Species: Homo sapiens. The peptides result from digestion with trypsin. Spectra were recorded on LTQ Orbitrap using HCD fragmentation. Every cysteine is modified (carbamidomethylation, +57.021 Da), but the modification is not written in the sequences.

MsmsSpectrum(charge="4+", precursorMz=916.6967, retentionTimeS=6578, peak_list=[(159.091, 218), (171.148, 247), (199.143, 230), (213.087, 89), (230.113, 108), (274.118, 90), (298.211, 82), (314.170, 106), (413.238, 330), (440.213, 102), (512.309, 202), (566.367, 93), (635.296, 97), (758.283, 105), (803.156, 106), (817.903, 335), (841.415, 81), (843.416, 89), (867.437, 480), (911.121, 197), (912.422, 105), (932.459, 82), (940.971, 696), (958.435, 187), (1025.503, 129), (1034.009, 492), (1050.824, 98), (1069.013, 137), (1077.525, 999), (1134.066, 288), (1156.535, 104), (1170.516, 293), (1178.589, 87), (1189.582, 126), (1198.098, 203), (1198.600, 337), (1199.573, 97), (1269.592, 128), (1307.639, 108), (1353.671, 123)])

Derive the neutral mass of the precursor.
With 1.00728 as the proton mass, (m/z − 1.00728) × 4 = 3662.758 Da.

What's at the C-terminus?
Arginine, R.

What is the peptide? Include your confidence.
VVVDVSEDDPDVQISWFVNNVEVHTAQTQTHR (99%)

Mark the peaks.
1077.525: y18²⁺; 940.971: y16²⁺; 1034.009: y17²⁺; 867.437: y15²⁺; 1198.600: y20²⁺ M+1; 817.903: y14²⁺; 413.238: b4; 1170.516: b11; 1134.066: y19²⁺; 171.148: a2; 199.143: b2; 159.091: Imm-W; 1198.098: y20²⁺; 512.309: b5; 958.435: b9; 1069.013: y18-NH3²⁺; 1025.503: y17-NH3²⁺; 1269.592: b12; 1189.582: y20-NH3²⁺; 1353.671: y23²⁺; 1307.639: y11; 230.113: int(QT); 314.170: int(VVD); 440.213: int(PDVQ); 274.118: int(SW); 213.087: int(DP); 843.416: b8; 298.211: b3; 932.459: y16-NH3²⁺